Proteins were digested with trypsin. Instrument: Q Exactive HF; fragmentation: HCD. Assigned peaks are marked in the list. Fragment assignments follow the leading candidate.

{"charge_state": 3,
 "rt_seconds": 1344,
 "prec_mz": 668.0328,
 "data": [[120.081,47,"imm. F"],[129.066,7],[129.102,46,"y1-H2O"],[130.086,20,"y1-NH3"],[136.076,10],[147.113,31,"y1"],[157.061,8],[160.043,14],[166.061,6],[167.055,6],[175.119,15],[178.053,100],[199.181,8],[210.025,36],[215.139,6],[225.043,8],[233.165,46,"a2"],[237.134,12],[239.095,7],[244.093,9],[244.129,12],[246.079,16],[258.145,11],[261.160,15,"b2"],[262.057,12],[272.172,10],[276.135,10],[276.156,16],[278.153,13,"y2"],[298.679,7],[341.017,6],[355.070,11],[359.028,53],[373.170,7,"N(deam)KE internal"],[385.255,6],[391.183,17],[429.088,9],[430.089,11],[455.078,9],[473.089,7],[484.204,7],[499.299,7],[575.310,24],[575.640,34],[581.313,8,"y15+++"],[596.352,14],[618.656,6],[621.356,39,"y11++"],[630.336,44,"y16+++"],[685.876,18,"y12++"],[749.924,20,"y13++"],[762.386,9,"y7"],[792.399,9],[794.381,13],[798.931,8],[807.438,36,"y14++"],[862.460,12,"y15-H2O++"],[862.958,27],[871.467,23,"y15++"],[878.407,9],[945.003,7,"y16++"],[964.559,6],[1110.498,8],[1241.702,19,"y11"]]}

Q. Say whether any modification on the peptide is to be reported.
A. The answer is yes: deamidation on N4.

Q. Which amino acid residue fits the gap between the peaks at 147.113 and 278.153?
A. Peak-to-peak difference 131.040; matches methionine (M), residue mass 131.040.

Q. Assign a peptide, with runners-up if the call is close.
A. IFQN(deam)KEPLIRPTASQMK
Confidence: secure, 98%